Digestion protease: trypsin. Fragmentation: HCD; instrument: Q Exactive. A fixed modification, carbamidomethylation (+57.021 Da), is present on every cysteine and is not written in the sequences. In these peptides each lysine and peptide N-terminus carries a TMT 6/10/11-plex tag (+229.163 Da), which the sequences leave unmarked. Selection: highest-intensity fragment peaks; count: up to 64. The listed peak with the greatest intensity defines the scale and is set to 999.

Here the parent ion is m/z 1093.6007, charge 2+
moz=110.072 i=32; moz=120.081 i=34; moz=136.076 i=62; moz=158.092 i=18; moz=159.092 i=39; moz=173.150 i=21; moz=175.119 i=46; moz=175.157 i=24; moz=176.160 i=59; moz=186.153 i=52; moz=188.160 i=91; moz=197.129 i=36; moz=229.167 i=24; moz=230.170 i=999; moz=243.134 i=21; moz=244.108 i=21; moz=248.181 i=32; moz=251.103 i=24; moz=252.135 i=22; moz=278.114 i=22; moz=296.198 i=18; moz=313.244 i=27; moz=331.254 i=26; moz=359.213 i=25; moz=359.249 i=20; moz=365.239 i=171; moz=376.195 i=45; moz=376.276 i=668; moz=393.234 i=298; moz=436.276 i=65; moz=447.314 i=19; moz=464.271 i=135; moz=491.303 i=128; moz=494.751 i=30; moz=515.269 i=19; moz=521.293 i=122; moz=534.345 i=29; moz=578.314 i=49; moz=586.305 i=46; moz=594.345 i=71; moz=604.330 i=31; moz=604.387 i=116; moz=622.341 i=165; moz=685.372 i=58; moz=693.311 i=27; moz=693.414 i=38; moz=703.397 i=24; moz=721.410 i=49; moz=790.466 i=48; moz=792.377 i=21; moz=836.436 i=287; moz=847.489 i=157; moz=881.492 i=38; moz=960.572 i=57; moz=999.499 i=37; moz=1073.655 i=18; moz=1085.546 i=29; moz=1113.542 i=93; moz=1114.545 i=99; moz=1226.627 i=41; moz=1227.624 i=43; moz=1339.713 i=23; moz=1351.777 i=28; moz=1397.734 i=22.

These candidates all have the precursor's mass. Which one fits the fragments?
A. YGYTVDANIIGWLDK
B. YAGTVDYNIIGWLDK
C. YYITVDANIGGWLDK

B. Matched fragment ions of the b and y series: 13 for A, 17 for B and 7 for C.

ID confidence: high, 99%
Ion assignments: y1 +K (376.276) | y2 +D (491.303) | y3 +L (604.387) | y4 +W (790.466) | y5 +G (847.489) | y6 +I (960.572) | y7 +I (1073.655) | b1 +Y (393.234) | b2 +A (464.271) | b3 +G (521.293) | b4 +T (622.341) | b5 +V (721.410) | b6 +D (836.436) | b7 +Y (999.499) | b8 +N (1113.542) | b9 +I (1226.627) | b10 +I (1339.713) | y1-NH3 (359.249) | b4-H2O (604.330) | b5-H2O (703.397) | a1 (365.239) | a2 (436.276) | a4 (594.345) | a5 (693.414) | a8 (1085.546) | internal-GW (244.108) | internal-YN (278.114) | imm. Y (136.076) | imm. W (159.092) | tag ion (230.170) | b8 M+1 (1114.545) | b9 M+1 (1227.624)